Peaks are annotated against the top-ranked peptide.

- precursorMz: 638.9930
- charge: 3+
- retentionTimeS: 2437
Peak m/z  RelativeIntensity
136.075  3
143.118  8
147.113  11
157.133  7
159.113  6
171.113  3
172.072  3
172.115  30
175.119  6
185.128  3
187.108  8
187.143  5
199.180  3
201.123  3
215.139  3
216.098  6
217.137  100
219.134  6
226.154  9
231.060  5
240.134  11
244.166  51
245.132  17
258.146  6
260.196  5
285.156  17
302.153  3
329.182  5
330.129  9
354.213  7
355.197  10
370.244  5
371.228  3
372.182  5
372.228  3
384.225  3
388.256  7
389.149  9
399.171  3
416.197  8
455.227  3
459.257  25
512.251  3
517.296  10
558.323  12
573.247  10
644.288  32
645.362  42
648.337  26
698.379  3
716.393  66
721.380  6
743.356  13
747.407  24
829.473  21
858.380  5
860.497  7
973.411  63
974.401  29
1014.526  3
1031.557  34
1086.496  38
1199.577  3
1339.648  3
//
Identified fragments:
- y(1)+, 147.113
- y(2)+, 244.166
- y(3)+, 372.228
- y(4)+, 459.257
- y(5)+, 558.323
- y(6)+, 645.362
- y(7)+, 716.393
- y(8)+, 829.473
- b(2)+, 258.146
- b(5)+, 573.247
- b(6)+, 644.288
- b(7)+, 743.356
- b(7)++, 372.182
- b(8)+, 858.380
- b(9)+, 973.411
- b(10)+, 1086.496
- b(11)+, 1199.577
- y(2)-H2O+, 226.154
- y(3)-H2O+, 354.213
- y(3)-NH3+, 355.197
- y(7)-H2O+, 698.379
- b(2)-H2O+, 240.134
- b(13)-H2O+, 1339.648
- int AV-CO, 143.118
- int LA-CO, 157.133
- int SV-CO, 159.113
- int AV, 171.113
- int LA, 185.128
- int SV, 187.108
- int SQ, 216.098
- int DD, 231.060
- int VDD, 330.129
- int LASV, 371.228
Peptide: KEEDAAVDDLLASVSQPK
Confidence in the match: very high, 99%
Not ruled out: none
Mods: none | Theoretical neutral mass: 1913.9582 Da | Precursor error: -0.5 ppm | Bond coverage: 14 of 17
Apparently also in the isolation window: MIGNLVMEQLK/2 at m/z 638.34, with b(2)+ 245.132, y(2)+ 260.196, b(3)+ 302.153, y(3)+ 388.256, b(4)+ 416.197, y(4)+ 517.296, y(5)+ 648.337, y(6)+ 747.407, y(7)+ 860.497, y(9)+ 1031.557

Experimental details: The sample comes from Salmonella enterica subsp. enterica serovar Cerro. Pull-down of proteins from Salmonella enterica serovar Cerro 87 lysate using biotinylated DNA probes with or without phosphorothioate (PT) modification. The design compares proteins bound to the PT-modified probe (B12) with those bound to the non-PT probe (B34), which has the same sequence. Recorded for this sample: strain: Cerro 87; material: cell lysate pull-down; medium: LB; treatment: PT-modified DNA probe B12 pull-down. The protein sample was treated with trypsin for digestion. What were the spectra measured on? Q Exactive.